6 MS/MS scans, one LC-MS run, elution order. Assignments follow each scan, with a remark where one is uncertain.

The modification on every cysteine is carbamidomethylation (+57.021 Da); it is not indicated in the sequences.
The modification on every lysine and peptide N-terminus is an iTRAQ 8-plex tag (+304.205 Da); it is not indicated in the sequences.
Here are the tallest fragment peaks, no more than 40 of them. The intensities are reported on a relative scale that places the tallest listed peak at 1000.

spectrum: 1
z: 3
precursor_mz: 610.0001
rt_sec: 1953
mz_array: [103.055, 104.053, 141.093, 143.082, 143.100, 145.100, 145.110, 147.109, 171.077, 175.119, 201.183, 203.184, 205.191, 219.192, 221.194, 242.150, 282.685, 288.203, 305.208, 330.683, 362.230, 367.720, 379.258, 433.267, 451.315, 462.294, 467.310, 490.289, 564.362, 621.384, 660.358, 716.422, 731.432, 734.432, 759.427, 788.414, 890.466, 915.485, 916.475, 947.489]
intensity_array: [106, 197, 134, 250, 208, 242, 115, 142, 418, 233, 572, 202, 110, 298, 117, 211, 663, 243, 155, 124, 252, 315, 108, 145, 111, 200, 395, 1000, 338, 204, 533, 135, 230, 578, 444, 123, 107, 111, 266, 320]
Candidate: GQP[Oxidation]GVMGFP[Oxidation]GP[Oxidation]K - moderate
Peak labels:
| m/z | ion |
|---|---|
| 104.05 | M immonium |
| 143.08 | internal P[Oxidation]G-CO |
| 171.08 | internal P[Oxidation]G |
| 282.69 | y2^2+ |
| 305.21 | tag ion |
| 362.23 | b1 |
| 367.72 | y4^2+ |
| 451.32 | y1 |
| 462.29 | a2 |
| 490.29 | b2 |
| 564.36 | y2 |
| 621.38 | y3 |
| 660.36 | b4 |
| 716.42 | y4-H2O |
| 731.43 | a5 |
| 734.43 | y4 |
| 759.43 | b5 |
| 890.47 | b6 |
| 947.49 | b7 |

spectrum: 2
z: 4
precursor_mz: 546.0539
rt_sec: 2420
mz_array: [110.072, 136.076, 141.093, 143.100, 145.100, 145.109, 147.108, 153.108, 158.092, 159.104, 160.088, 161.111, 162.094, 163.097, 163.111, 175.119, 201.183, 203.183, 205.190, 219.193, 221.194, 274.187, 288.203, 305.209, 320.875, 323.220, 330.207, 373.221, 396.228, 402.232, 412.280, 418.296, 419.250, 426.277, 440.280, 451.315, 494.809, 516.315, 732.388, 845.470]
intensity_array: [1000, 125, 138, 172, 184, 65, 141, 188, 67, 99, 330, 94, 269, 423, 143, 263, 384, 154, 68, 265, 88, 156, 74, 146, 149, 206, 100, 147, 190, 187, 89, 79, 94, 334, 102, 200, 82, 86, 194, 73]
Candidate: NKHESMISELEVR with an M+1 precursor - very high
Peak labels:
| m/z | ion |
|---|---|
| 110.07 | H immonium |
| 158.09 | y1-NH3 |
| 175.12 | y1 |
| 274.19 | y2 |
| 305.21 | tag ion |
| 330.21 | b3^3+ |
| 373.22 | b4^3+ |
| 402.23 | b5^3+ |
| 419.25 | b1 |
| 426.28 | b2^2+ |
| 494.81 | b3^2+ |
| 516.32 | y4 |
| 732.39 | y6 |
| 845.47 | y7 |

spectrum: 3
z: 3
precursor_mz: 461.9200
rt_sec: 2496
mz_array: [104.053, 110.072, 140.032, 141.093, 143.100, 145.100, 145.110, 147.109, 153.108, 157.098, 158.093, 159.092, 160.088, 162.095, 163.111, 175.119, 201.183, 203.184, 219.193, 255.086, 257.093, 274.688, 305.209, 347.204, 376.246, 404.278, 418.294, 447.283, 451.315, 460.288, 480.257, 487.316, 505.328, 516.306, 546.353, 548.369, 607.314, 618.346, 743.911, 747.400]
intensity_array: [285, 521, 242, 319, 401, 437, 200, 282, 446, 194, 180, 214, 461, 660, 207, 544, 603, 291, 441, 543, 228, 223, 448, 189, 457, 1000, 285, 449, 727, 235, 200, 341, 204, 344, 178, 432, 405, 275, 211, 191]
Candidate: VTMESALTAR with an M+1 precursor - high
Peak labels:
| m/z | ion |
|---|---|
| 104.05 | M immonium |
| 158.09 | y1-NH3 |
| 175.12 | y1 |
| 347.20 | y3 |
| 404.28 | b1 |
| 460.29 | y4 |
| 487.32 | b2-H2O |
| 505.33 | b2 |
| 747.40 | y7 |

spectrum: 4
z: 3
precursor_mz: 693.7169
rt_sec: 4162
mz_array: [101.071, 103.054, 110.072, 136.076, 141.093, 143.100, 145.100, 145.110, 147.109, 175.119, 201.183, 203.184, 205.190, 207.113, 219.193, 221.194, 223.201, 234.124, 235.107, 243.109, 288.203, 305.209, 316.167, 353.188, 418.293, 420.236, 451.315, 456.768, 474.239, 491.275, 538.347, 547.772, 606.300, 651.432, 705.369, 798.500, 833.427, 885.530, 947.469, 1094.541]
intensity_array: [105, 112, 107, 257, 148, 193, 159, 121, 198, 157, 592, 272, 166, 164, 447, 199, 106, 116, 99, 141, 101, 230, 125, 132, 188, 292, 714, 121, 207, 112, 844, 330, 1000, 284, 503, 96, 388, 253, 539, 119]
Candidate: DADVQNFVSFISK with an M+1 precursor - very high
Peak labels:
| m/z | ion |
|---|---|
| 101.07 | Q immonium |
| 207.11 | internal SF-CO |
| 235.11 | internal SF |
| 243.11 | internal QN |
| 305.21 | tag ion |
| 420.24 | b1 |
| 451.32 | y1 |
| 491.28 | b2 |
| 538.35 | y2 |
| 606.30 | b3 |
| 651.43 | y3 |
| 705.37 | b4 |
| 798.50 | y4 |
| 833.43 | b5 |
| 885.53 | y5 |
| 947.47 | b6 |
| 1094.54 | b7 |

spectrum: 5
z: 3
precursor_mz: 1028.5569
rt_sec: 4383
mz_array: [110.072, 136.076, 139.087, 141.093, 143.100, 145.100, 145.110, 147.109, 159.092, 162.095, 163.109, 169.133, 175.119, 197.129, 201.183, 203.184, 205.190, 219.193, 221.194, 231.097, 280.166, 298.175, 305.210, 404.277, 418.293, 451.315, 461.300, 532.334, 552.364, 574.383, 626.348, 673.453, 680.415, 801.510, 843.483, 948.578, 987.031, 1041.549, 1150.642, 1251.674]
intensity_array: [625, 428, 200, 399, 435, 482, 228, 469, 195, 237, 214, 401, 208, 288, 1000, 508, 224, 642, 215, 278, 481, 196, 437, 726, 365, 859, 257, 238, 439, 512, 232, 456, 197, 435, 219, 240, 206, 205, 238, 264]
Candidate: VGLVQFSDTPVTEFSLNTYQTK with an M+1 precursor - very high
Peak labels:
| m/z | ion |
|---|---|
| 136.08 | Y immonium |
| 280.17 | internal TPV-H2O |
| 298.18 | internal TPV |
| 305.21 | tag ion |
| 404.28 | b1 |
| 451.32 | y1 |
| 461.30 | b2 |
| 552.36 | y2 |
| 574.38 | b3 |
| 673.45 | b4 |
| 680.42 | y3 |
| 801.51 | b5 |
| 843.48 | y4 |
| 948.58 | b6 |
| 1041.55 | y6-NH3 |
| 1150.64 | b8 |
| 1251.67 | b9 |

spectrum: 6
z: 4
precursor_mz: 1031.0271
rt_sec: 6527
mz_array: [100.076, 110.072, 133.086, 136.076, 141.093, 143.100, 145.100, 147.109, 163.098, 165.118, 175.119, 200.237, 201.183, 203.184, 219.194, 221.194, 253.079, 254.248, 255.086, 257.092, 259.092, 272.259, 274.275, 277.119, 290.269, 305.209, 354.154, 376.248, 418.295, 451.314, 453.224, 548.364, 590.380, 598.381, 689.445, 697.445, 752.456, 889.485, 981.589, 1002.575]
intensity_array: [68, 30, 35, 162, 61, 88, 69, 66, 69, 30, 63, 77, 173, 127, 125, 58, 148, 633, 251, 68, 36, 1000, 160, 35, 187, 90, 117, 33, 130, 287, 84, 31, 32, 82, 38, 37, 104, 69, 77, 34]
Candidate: IEDNLITFVCETATSSCPLIYLDGYTSPGFK with an M+1 precursor - low
Peak labels:
| m/z | ion |
|---|---|
| 136.08 | Y immonium |
| 305.21 | tag ion |
| 418.30 | b1 |
| 451.31 | y1 |
| 598.38 | y2 |
| 752.46 | y4 |
| 889.49 | b5 |
| 1002.58 | b6 |

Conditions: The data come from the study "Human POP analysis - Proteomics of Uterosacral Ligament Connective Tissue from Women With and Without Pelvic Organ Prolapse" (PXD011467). Material from Homo sapiens was analysed. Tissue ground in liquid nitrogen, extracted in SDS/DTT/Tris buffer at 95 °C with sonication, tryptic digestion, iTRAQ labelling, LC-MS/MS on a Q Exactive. Sample details: material: uterosacral ligament connective tissue. Protease: trypsin. Spectra were acquired on Q Exactive.